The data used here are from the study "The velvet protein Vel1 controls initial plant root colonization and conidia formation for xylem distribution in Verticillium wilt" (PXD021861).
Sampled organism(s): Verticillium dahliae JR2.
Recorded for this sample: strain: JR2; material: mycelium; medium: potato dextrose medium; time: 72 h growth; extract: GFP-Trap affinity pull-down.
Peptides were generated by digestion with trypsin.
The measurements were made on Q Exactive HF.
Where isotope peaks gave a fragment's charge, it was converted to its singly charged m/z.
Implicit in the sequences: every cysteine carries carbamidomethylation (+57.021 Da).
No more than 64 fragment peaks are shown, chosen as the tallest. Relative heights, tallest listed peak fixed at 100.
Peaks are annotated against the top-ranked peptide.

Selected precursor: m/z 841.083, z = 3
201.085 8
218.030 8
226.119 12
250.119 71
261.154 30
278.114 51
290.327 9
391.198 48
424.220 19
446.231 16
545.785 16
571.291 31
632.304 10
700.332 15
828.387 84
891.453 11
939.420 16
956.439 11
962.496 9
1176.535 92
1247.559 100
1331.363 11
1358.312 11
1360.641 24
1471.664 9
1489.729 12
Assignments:
ion	m/z
y2	261.15
y3	424.22
y4	571.29
y5	700.33
y7	828.39
y8	956.44
y10	1176.54
y11	1247.56
y12	1360.64
b2	278.11
b3	391.20
b9	891.45
b10	962.50
y8-NH3	939.42
y14-NH3	1471.66
b6-H2O	632.30
a2	250.12
Matches: {"NYLTSAALGAAGALAGYQGAEFYNK": 0.99}
Formula: C114H169N29O36
Monoisotopic mass: 2520.2285 Da
Matched intensity: 86%
Bonds covered: 13 of 24
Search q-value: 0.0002
Measured neutral mass: 2520.227 Da